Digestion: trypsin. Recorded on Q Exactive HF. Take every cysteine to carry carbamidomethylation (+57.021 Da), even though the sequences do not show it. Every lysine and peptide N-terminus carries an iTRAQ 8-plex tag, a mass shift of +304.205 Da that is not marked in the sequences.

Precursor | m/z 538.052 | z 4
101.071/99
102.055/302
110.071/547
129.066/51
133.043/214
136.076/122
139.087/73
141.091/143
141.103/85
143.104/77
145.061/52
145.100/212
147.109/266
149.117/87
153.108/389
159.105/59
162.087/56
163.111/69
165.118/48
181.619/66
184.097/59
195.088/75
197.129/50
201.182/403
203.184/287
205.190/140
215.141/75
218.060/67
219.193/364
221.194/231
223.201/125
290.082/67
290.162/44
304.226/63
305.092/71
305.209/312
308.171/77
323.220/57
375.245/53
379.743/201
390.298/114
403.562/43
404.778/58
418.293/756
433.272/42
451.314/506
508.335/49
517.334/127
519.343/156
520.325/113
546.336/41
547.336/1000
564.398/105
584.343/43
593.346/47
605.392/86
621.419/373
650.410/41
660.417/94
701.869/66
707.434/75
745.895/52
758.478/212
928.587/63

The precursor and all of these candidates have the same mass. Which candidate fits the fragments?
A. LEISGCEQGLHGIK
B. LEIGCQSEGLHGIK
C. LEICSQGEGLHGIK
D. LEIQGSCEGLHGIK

The peptide is LEISGCEQGLHGIK (A). Compare the matched b and y ions: 11 for A, 9 for B, 9 for C and 9 for D.

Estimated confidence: very strong, 99%
Ion assignments: 101.071 (imm(Q)); 102.055 (imm(E)); 110.071 (imm(H)); 133.043 (imm(C(cam))); 145.061 (internal SG); 195.088 (internal HG); 218.060 (internal GC); 305.209 (cleaved tag); 308.171 (internal GLH); 379.743 (y4++); 390.298 (a1); 418.293 (b1); 451.314 (y1); 519.343 (a2); 547.336 (b2); 564.398 (y2); 584.343 (y8-H2O++); 593.346 (y8++); 621.419 (y3); 660.417 (b3); 701.869 (y10++); 758.478 (y4); 928.587 (y6)